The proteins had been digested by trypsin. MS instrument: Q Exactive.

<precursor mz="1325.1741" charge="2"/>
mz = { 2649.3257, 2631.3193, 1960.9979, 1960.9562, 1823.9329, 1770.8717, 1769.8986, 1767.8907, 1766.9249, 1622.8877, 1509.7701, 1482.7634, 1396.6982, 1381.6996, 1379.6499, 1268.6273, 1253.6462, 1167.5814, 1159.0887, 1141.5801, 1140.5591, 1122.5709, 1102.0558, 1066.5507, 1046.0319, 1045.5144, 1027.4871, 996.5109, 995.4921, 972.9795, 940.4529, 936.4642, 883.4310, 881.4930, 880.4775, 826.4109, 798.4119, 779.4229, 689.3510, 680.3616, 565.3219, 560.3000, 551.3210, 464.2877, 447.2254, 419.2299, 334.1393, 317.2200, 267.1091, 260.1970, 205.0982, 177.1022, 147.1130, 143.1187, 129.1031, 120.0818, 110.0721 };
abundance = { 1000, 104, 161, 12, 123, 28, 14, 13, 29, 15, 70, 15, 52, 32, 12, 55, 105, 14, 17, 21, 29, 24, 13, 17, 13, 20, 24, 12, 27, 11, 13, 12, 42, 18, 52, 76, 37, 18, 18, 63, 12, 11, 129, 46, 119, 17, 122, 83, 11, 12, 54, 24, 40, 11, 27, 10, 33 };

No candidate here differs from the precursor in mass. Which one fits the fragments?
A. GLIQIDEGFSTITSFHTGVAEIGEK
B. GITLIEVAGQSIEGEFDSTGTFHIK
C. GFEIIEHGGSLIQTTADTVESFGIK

Option C.

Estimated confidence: high
Peak identities: imm. H (110.07); imm. F (120.08); y1-18 (129.10); y1 (147.11); a2 (177.10); b2 (205.10); y2 (260.20); internal EH (267.11); y3 (317.22); b3 (334.14); a4 (419.23); b4 (447.23); y4 (464.29); y5 (551.32); b5 (560.30); y6 (680.36); b6 (689.35); y7 (779.42); a7 (798.41); b7 (826.41); y8 (880.48); b8 (883.43); b9 (940.45); y9 (995.49); b10 (1027.49); y20^2 (1045.51); y10 (1066.55); y21^2 (1102.06); b11-18 (1122.57); b11 (1140.56); y11 (1167.58); b12 (1253.65); y12 (1268.63); y13-17 (1379.65); b13 (1381.70); y13 (1396.70); b14 (1482.76); y14 (1509.77); y15 (1622.89); y17 (1766.92); b17 (1769.90); y18 (1823.93); y19 (1961.00); parent (2649.33)